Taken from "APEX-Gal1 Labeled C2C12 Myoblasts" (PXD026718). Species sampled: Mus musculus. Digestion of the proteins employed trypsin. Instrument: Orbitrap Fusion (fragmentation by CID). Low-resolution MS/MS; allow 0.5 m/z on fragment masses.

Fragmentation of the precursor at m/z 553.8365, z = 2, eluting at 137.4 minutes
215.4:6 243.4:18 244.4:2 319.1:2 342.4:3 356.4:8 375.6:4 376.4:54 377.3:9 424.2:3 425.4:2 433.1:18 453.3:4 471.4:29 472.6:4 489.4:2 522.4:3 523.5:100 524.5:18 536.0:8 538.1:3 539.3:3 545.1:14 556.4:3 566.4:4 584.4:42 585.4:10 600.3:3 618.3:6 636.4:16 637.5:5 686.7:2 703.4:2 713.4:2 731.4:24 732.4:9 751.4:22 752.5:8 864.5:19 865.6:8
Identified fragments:
* 215.4 = a2
* 243.4 = b2
* 356.4 = b3
* 376.4 = y1
* 377.3 = y1 isotope
* 433.1 = y5 2+
* 453.3 = b4-H2O
* 471.4 = b4
* 472.6 = b4 isotope
* 523.5 = y2
* 524.5 = y2 isotope
* 545.1 = precursor-H2O 2+
* 556.4 = a5
* 566.4 = b5-H2O
* 584.4 = b5
* 585.4 = b5 isotope
* 636.4 = y3
* 637.5 = y3 isotope
* 713.4 = b6-H2O
* 731.4 = b6
* 732.4 = b6 isotope
* 751.4 = y4
* 752.5 = y4 isotope
* 864.5 = y5
* 865.6 = y5 isotope
Proposed sequence: LEIDLFK[TMT6plex] - very strong, 98%
Mods: a TMT 6/10/11-plex tag on K7
Calculated mass: 1105.6586 Da
Explained intensity: 90%
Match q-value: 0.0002
Measured neutral mass: 1105.658 Da